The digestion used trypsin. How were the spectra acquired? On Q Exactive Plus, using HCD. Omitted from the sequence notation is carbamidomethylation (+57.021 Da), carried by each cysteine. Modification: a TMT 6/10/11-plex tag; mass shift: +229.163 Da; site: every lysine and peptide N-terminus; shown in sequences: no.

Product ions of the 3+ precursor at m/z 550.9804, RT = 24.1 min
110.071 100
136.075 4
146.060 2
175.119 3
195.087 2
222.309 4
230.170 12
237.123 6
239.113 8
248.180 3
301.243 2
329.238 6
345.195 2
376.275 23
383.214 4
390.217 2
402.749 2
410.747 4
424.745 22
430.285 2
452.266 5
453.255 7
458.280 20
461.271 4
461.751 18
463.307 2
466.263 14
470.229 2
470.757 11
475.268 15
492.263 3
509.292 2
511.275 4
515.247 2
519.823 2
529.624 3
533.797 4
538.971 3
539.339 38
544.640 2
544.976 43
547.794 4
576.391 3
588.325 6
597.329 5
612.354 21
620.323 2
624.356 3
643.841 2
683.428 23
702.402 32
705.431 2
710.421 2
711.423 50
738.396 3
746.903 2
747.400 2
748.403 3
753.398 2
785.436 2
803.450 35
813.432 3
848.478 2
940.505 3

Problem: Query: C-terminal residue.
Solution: K, that is, lysine.

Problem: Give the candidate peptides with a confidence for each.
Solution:
#1 VEPGVHTYYK (confidence 99%)

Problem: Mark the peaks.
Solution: [(110.071, "imm. H"), (711.423, "b5"), (544.976, "prec-H2O^3"), (539.339, "y2"), (803.450, "y4"), (702.402, "y3"), (376.275, "y1"), (683.428, "a5"), (424.745, "b6^2"), (612.354, "b4"), (458.280, "b2"), (461.751, "y5-H2O^2"), (475.268, "b7^2"), (466.263, "b7-H2O^2"), (230.170, "cleaved tag"), (470.757, "y5^2"), (239.113, "internal HT"), (329.238, "b1"), (588.325, "y8-H2O^2"), (597.329, "y8^2"), (547.794, "b8-H2O^2"), (136.075, "imm. Y"), (940.505, "y5"), (848.478, "b6"), (430.285, "a2"), (785.436, "y4-H2O"), (301.243, "a1")]